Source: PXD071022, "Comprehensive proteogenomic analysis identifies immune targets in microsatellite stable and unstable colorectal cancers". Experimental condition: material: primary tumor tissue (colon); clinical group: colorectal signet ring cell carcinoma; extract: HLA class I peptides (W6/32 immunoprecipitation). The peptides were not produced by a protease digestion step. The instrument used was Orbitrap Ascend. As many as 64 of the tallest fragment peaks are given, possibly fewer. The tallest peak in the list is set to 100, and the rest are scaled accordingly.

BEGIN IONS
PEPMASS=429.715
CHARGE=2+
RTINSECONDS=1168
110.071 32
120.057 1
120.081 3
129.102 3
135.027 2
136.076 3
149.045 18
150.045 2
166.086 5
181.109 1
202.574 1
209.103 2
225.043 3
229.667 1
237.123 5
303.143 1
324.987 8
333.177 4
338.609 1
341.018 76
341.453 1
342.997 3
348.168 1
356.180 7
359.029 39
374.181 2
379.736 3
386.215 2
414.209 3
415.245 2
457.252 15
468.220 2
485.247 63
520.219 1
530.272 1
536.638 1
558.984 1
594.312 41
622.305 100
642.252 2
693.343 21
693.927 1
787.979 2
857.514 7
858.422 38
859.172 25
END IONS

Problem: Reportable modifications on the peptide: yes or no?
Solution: None to report.

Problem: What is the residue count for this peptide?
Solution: Residues: 8.

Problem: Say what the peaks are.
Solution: 166.086 y1, 237.123 y2, 374.181 y3, 414.209 b4, 485.247 b5, 622.305 b6, 693.343 b7, 468.220 b5-NH3, 303.143 b6-NH3(2+), 386.215 a4, 457.252 a5, 594.312 a6, 858.422 p, 181.109 AH-CO internal, 209.103 AH internal, 110.071 imm(H), 120.081 imm(F)

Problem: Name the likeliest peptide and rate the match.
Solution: REGAAHAF
Confidence: 99%

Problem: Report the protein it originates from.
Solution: F-actin-capping protein subunit alpha-1 (CAPZA1, P52907), residues 47 to 54 (not unique: other genes encoding it, 1).

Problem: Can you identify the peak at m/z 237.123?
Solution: m/z 237.123: y2, the last 2 residues (AF), charge 1+.